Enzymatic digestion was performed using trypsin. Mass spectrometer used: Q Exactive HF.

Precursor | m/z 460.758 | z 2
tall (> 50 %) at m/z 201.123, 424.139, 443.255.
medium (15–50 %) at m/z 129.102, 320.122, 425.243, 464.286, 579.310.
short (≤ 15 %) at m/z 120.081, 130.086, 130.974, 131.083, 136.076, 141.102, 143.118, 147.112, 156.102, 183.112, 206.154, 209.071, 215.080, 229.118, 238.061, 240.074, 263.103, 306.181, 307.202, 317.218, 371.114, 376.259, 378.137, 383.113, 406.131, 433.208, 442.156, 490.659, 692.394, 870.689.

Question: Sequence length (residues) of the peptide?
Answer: Length: 8 residues.

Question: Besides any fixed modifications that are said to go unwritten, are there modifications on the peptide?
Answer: No modification to report.

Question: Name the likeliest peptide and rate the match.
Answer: DLIDFGLK (99%)

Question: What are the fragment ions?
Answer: a2 = 201.123, y4 = 464.286, y5 = 579.310, internal-DFG = 320.122, y1-18 = 129.102, y1 = 147.112, imm F = 120.081, y6 = 692.394, y3 = 317.218, internal-IDFG = 433.208, b2 = 229.118, y1-17 = 130.086

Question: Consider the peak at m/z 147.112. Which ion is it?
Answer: The ion y1 gives the peak at m/z 147.112; it corresponds to the last residue (K), charge 1+.

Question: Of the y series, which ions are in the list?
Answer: y1, y3, y4, y5 and y6.

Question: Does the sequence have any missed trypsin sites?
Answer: The peptide contains none.